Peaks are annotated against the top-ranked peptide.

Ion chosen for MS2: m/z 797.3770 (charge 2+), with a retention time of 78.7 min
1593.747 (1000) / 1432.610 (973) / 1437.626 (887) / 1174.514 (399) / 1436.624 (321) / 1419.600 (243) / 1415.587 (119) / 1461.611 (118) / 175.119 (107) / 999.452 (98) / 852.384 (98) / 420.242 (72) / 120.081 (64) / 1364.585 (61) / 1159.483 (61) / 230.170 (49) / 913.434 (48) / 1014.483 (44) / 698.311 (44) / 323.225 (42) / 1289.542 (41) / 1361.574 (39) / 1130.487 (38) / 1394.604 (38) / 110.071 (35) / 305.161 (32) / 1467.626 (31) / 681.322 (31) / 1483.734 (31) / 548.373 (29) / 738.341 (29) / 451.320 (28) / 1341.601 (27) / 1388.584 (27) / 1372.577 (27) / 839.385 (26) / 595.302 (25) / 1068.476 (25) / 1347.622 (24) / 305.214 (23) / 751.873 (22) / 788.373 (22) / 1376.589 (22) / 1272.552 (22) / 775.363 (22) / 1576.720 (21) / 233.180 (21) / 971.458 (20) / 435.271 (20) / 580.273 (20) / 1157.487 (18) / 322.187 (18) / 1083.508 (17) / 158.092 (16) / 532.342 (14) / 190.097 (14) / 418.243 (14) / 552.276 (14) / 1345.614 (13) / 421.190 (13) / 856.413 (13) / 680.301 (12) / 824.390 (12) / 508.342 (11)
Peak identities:
120.081,imm F
158.092,y1-NH3
175.119,y1
305.161,y2-NH3
305.214,tag ion
322.187,y2
418.243,y3-NH3
420.242,b1
421.190,internal FC(cam)L
435.271,y3
552.276,a2
580.273,b2
595.302,y4
681.322,b3
738.341,b4
788.373,parent-H2O(2+)
824.390,a5
839.385,y6-NH3
852.384,b5
856.413,y6
913.434,y7
971.458,a6
999.452,b6
1014.483,y8
1157.487,y9-NH3
1159.483,b7
1174.514,y9
1593.747,parent
Putative peptide: (tmtpro)-DC(cam)TGNFC(cam)LFR
ID confidence: 99%
Calculated monoisotopic mass: 1592.7400 Da | Precursor error: -0.4 ppm | Intensity explained: 40% | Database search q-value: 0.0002 | Neutral mass: 1592.739 Da | Order taken from the database: none

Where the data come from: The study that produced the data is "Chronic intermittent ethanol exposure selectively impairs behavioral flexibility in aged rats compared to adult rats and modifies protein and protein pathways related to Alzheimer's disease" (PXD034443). The sample was obtained from Rattus norvegicus. Sample details: material: hippocampus; time: young adult (8 weeks old at start); tmt mix: ethanol gavage and water gavage rats; fraction: 5. Protein digestion was performed with trypsin. MS/MS acquired on Q Exactive HF.